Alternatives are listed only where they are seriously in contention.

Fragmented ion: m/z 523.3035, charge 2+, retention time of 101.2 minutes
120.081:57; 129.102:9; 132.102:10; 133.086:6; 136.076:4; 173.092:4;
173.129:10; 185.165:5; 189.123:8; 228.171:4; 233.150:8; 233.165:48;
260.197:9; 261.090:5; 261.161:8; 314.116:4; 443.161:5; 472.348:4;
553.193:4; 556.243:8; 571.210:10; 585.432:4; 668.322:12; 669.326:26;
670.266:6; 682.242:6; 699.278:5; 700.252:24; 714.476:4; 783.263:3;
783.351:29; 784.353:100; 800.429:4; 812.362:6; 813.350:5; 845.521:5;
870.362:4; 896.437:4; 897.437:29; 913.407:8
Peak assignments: [(132.10, "y1"), (260.20, "y2"), (472.35, "y4"), (585.43, "y5"), (714.48, "y6"), (845.52, "y7"), (314.12, "b3-H2O"), (443.16, "b4-H2O"), (556.24, "b5-H2O"), (669.33, "b6-H2O"), (173.09, "a2")]
Candidate sequences: {"EAMELIVKL": 0.99}
Molecular formula: C47H84N10O14S
Calculated mass: 1044.5889 Da
Precursor error: +3.4 ppm
Bonds covered: 6 of 8
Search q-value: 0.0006
Protein match: Serine/threonine-protein kinase RIO2 (RIOK2, Q9BVS4)
Position in protein: 211-219
Organism: Homo sapiens
Measured neutral mass: 1044.592 Da
Stretches of unproven order: E1-A2, I6-V7

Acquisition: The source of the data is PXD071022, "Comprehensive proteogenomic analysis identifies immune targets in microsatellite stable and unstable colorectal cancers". Species sampled: Homo sapiens. Sample conditions: material: primary tumor tissue (rectum); clinical group: rectum adenocarcinoma; extract: HLA class I peptides (W6/32 immunoprecipitation). Proteolytic digestion was not part of the sample preparation. The instrument used was Orbitrap Ascend.